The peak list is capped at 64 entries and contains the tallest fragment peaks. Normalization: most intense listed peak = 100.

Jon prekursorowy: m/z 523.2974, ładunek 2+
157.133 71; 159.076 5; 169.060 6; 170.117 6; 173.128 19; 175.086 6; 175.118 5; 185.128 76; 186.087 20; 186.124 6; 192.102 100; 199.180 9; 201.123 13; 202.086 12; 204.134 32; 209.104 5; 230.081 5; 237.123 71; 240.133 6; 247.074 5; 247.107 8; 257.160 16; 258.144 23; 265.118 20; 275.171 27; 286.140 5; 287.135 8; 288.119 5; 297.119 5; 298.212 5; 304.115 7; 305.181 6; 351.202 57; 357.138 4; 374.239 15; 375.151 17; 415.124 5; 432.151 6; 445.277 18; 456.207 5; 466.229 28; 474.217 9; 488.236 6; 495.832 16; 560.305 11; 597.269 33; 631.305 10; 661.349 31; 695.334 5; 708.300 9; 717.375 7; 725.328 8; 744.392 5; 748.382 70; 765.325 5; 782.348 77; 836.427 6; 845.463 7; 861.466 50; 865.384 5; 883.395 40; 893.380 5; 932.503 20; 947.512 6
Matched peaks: 275.171 y2 +QK | 374.239 y3 +V | 445.277 y4 +A | 560.305 y5 +D | 661.349 y6 +T | 748.382 y7 +S | 861.466 y8 +L | 932.503 y9 +A | 185.128 b2 +LA | 298.212 b3 +L | 257.160 y2-H2O | 258.144 y2-NH3 | 157.133 a2 | 286.140 int(DAV) | 288.119 int(TDA) | 304.115 int(STD) | 375.151 int(STDA)
Rank 1: LALSTDAVQK, 0.99
Modified residues: none | Formula: C45H80N12O16 | Theoretical neutral mass: 1044.5815 Da | Backbone bonds with an ion: 8 of 9
Likely also present: YTGQMDFGK, 2+, precursor 523.73. Ions: 204.134 y2 | 265.118 b2 | 351.202 y3 | 466.229 y4 | 597.269 y5 | 725.328 y6 | 782.348 y7 | 883.395 y8

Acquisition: The study's record names Alteromonas macleodii and Ruegeria pomeroyi DSS-3. Digestion protease: trypsin. Recorded on Orbitrap Fusion.